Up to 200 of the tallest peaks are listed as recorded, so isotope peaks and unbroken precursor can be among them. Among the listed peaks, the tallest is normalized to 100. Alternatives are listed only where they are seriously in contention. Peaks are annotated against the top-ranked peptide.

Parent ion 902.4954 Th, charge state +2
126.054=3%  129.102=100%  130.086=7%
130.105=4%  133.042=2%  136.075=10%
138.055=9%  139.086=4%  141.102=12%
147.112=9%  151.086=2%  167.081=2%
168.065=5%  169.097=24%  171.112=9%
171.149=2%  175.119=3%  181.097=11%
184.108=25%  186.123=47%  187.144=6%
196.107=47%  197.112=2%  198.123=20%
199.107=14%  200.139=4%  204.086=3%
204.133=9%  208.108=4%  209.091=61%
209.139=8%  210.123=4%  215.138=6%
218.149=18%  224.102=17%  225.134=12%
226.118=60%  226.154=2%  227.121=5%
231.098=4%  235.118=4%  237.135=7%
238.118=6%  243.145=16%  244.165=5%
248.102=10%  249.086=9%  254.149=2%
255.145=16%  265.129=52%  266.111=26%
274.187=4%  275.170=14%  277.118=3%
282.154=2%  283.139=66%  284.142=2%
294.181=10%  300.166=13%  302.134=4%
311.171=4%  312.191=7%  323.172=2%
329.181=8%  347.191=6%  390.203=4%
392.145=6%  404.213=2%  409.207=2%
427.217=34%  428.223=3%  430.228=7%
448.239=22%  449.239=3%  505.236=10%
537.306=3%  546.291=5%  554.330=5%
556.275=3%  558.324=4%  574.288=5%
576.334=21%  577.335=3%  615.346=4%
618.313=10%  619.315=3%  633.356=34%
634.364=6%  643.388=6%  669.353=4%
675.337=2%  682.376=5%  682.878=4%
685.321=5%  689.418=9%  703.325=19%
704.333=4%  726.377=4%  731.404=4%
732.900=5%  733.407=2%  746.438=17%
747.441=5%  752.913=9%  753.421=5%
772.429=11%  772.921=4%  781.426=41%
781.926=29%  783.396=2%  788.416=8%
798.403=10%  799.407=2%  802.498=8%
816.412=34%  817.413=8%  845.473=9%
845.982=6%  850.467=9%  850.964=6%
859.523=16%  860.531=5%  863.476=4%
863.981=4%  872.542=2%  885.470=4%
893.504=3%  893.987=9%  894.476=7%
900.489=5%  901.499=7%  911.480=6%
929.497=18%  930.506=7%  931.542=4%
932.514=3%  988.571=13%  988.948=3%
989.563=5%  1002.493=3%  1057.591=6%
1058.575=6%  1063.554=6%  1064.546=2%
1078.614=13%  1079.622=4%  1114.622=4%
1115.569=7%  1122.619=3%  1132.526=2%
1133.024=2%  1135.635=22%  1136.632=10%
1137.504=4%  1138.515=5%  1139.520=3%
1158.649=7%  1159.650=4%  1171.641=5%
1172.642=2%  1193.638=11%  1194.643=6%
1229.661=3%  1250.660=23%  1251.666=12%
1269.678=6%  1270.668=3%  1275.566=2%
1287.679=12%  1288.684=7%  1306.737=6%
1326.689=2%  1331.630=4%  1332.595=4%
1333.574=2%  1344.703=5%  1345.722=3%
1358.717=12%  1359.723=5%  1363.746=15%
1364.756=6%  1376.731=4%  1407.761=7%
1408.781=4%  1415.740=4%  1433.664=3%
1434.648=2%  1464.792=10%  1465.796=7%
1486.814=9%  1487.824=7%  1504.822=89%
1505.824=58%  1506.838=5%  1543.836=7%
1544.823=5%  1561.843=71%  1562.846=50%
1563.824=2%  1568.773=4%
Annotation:
  129.102 y1-H2O
  130.086 y1-NH3
  130.105 y1-H2O+i
  147.112 y1
  200.139 y2-H2O
  218.149 y2
  225.134 b2-H2O
  226.118 b2-NH3
  227.121 b2-NH3+i
  243.145 b2
  294.181 internal-PTL-H2O
  302.134 internal-TEA
  312.191 internal-PTL
  323.172 b3-NH3
  329.181 y3-H2O
  347.191 y3
  390.203 internal-FEL
  392.145 internal-DFE
  427.217 internal-PTLD
  428.223 internal-PTLD+i
  430.228 y4-H2O
  448.239 y4
  449.239 y4+i
  537.306 b5-NH3
  554.330 b5
  574.288 internal-PTLDF
  615.346 y5-H2O
  633.356 y5
  634.364 y5+i
  669.353 b6
  682.376 y11^2
  682.878 y11^2+i
  703.325 internal-PTLDFE
  704.333 internal-PTLDFE+i
  732.900 y12^2
  733.407 y12^2+i
  746.438 y6
  747.441 y6+i
  781.426 y13^2
  781.926 y13^2+i
  845.473 y14^2
  845.982 y14^2+i
  859.523 y7
  860.531 y7+i
  893.987 precursor-NH3^2
  988.571 y8
  1135.635 y9
  1136.632 y9+i
  1171.641 b10
  1172.642 b10+i
  1250.660 y10
  1251.666 y10+i
  1363.746 y11
  1364.756 y11+i
  1464.792 y12
  1465.796 y12+i
  1543.836 y13-H2O
  1561.843 y13
  1562.846 y13+i
First choice: NKPTLDFELIK(+57.02)TEAK
Certainty: fair, 70%
Precursor neutral mass: 1802.976 Da

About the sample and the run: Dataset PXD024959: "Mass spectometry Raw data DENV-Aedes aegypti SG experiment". Organisms in this study: Aedes aegypti and Dengue virus. Digestion protease: trypsin.